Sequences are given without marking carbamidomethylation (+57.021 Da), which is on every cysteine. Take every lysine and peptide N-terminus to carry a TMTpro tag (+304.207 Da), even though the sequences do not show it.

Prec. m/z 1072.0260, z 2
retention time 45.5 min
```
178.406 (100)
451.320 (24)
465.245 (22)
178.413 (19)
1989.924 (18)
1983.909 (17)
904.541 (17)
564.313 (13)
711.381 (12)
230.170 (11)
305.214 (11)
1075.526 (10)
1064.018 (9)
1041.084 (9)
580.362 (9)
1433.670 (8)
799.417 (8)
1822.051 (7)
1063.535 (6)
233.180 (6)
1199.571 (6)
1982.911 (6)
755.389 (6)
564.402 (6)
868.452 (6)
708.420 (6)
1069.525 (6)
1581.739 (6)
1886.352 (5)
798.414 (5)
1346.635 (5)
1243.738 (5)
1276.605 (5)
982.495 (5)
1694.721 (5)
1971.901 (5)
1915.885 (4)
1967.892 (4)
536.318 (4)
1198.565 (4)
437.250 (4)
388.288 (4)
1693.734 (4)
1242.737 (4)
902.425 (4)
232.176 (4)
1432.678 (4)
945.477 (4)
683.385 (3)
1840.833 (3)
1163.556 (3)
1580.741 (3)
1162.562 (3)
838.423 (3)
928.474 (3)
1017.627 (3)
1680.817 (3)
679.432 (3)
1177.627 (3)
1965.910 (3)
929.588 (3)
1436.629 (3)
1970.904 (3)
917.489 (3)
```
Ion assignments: {"y1": 451.320, "b1": 465.245, "b2": 564.313, "b3": 711.381, "tag ion": 305.214, "y2": 580.362, "y4": 868.452, "y3": 708.420, "y6": 1069.525, "b4": 798.414, "y5": 982.495, "a2": 536.318, "y7": 1198.565, "a1": 437.250, "y9": 1432.678, "b5": 945.477, "a3": 683.385, "a5": 917.489}
Possible sequences:
  CVFSFESNCQEK 99%
PTMs: only the fixed ones
Precursor mass error: +0.2 ppm
Share of listed intensity explained: 28%
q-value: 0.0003
Protein: Cytochrome P450 4F11 (CYP4F11, Q9HBI6)
Organism: Homo sapiens
Measured neutral mass: 2142.037 Da

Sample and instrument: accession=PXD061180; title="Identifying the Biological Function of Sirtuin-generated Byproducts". The sample comes from Homo sapiens. Conditions of this sample: strain: HCT116; material: cell lysate; extract: soluble fraction after 48-58 °C heat gradient; multiplexed treatments: water control, O-acetyl-ADP-ribose, ADP-ribose, nicotinamide, NAD, AMP (1 mM each). The digesting enzyme was trypsin. Fragmentation was carried out by HCD, with Orbitrap Fusion Lumos as the instrument.